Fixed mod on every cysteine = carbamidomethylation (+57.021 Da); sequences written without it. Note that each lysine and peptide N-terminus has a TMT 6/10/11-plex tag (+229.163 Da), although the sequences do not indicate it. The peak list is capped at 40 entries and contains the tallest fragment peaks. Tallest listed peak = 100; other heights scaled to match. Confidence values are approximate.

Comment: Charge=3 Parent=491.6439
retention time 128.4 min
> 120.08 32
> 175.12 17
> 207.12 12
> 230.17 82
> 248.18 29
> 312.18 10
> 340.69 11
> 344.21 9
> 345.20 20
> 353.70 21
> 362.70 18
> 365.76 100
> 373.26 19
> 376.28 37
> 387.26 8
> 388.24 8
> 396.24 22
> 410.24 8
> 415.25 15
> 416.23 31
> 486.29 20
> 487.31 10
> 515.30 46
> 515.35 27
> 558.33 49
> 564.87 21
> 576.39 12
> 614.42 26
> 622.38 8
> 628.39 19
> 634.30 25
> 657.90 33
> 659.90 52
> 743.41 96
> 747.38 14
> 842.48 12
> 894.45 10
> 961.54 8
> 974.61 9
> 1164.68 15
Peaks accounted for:
y(1) +K: 376.28
y(4)++ +VVR: 365.76
y(8)++: 564.87
b(1) +D: 345.20
b(2) +A: 416.23
b(3) +V: 515.30
b(4) +L: 628.39
b(5) +D: 743.41
b(6) +V: 842.48
y(2)-NH3: 515.35
y(3)-NH3: 614.42
a(2): 388.24
a(3): 487.31
intact tag: 230.17
Candidates:
  DAVLDVVRK	high
Modified residues: only the fixed ones
Molecular formula: C60[13C]8H119N15[15N]2O18
Theoretical neutral mass: 1471.9128 Da
Share of listed intensity explained: 52%
Measured neutral mass: 1471.910 Da
Cleavage: one end was not made by the enzyme
Order taken from the database: V7-R8

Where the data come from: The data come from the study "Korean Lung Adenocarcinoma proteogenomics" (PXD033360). Taxonomy: Homo sapiens. The sample: material: lung tissue; clinical group: never-smoker lung adenocarcinoma without EGFR or ALK alteration; extract: tryptic peptides, high-pH reversed-phase fraction, global proteome; fraction: 7. The protein sample was treated with trypsin for digestion. Instrument and fragmentation method: Q Exactive, HCD.